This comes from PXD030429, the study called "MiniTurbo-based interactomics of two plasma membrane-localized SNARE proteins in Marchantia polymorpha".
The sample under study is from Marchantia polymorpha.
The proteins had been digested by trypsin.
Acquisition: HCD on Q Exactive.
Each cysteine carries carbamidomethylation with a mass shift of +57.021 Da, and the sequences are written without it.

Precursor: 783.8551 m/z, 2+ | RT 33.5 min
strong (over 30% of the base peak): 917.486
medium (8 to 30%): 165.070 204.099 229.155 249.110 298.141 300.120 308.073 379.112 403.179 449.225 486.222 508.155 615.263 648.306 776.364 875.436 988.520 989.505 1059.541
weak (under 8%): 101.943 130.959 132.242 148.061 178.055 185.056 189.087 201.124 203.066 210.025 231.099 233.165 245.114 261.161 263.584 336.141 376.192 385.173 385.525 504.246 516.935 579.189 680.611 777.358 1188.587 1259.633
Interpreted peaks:
y5 504.246
y7 648.306
y8 776.364
y9 875.436
y10 988.520
y11 1059.541
y12 1188.587
y13 1259.633
b2 308.073
b3 379.112
b4 508.155
b5 579.189
Call: M[Oxidation]CAEAIVQGSGNGTR [99%]
Modified residues: oxidation on M1; Elemental formula: C60H103N21O24S2; Precursor error: +1.9 ppm; Share of listed intensity explained: 28%; Bonds covered: 8 of 14; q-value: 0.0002; Measured neutral mass: 1565.696 Da